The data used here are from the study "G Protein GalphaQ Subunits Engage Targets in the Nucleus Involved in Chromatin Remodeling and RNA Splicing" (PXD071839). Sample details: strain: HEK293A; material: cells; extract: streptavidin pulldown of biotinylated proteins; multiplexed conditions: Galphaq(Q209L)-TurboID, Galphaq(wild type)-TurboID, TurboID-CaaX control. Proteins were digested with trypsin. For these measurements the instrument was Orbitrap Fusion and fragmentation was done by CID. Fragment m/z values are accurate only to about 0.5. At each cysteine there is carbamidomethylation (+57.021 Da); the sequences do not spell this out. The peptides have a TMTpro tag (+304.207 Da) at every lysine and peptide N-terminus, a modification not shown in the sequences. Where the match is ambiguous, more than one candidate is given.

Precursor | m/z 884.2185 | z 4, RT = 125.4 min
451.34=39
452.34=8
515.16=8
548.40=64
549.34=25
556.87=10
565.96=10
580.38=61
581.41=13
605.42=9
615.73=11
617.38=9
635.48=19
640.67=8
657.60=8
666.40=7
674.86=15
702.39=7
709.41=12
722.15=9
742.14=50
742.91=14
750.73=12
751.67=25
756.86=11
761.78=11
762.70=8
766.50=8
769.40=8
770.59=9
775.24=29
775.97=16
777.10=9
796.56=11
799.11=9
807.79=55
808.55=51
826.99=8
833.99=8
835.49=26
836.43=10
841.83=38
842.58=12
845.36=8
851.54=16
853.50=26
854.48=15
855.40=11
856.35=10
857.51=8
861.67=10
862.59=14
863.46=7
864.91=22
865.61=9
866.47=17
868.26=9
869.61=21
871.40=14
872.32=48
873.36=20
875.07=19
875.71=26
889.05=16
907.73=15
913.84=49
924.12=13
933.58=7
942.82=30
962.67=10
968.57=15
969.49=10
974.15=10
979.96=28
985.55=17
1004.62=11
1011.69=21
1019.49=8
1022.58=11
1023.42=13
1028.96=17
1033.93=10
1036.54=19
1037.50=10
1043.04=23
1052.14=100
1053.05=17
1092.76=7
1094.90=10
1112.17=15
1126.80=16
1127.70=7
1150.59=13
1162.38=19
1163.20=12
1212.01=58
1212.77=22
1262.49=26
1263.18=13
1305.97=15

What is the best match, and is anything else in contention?
IEANVNSVVTEEKDDAVTSAGSEEK (confidence 0.99)

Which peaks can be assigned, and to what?
451.34 -> y(1); 452.34 -> y(1) 13C; 580.38 -> y(2); 581.41 -> y(2) 13C; 666.40 -> b(10)²⁺; 709.41 -> y(3); 756.86 -> y(12)²⁺; 796.56 -> y(4); 835.49 -> y(5)-H2O; 853.50 -> y(5); 854.48 -> y(5) 13C; 1004.62 -> a(7); 1011.69 -> b(13)²⁺ or y(7); 1126.80 -> b(15)²⁺; 1162.38 -> b(16)²⁺; 1212.01 -> b(17)²⁺; 1262.49 -> b(18)²⁺; 1305.97 -> b(19)²⁺

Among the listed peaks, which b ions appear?
b10, b15, b16, b17, b18 and b19.

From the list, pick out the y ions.
y1, y2, y3, y4, y5 and y12.

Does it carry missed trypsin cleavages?
1, namely after K13.

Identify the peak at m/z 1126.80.
m/z 1126.80 is labelled b(15)²⁺, which refers to the first 15 residues (IEANVNSVVTEEKDD), charge 2+.